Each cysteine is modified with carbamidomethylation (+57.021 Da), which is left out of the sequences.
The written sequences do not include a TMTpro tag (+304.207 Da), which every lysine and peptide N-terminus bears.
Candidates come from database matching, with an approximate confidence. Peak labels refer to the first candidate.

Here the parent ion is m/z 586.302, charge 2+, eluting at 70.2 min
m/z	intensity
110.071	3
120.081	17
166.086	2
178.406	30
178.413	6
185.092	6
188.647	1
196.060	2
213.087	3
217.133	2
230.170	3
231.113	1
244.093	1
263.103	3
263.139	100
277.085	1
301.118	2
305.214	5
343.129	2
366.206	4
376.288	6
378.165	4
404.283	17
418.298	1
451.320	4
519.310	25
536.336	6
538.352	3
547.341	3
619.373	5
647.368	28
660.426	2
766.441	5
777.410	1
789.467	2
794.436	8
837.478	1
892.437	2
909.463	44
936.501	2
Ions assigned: imm. F 120.081, y1 166.086, internal DP-CO 185.092, internal DP 213.087, internal DQ 244.093, internal FD 263.103, y2 263.139, intact tag 305.214, a1 376.288, y3 378.165, b1 404.283, b2 519.310, a3 619.373, b3 647.368, a4 766.441, b4-NH3 777.410, b4 794.436, b5-NH3 892.437, b5 909.463
Putative IDs:
1. VDQFDPF (99%)
Formula: C49[13C]7H79N9[15N]2O16 | Theoretical neutral mass: 1170.5882 Da | Backbone bonds with an ion: 6 of 6 | Observed mass: 1170.589 Da | Cleavage: one end was not made by the enzyme | Order taken from the database: none

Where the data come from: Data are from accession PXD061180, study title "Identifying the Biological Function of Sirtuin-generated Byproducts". Source species: Homo sapiens. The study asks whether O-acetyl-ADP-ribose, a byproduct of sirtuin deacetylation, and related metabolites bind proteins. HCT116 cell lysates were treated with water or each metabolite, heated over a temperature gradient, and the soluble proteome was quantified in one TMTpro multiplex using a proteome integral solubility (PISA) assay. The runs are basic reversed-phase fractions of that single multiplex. The sample: strain: HCT116; material: cell lysate; extract: soluble fraction after 48-58 °C heat gradient; multiplexed treatments: water control, O-acetyl-ADP-ribose, ADP-ribose, nicotinamide, NAD, AMP (1 mM each). Digested with trypsin. Which instrument and fragmentation? Orbitrap Fusion Lumos and HCD.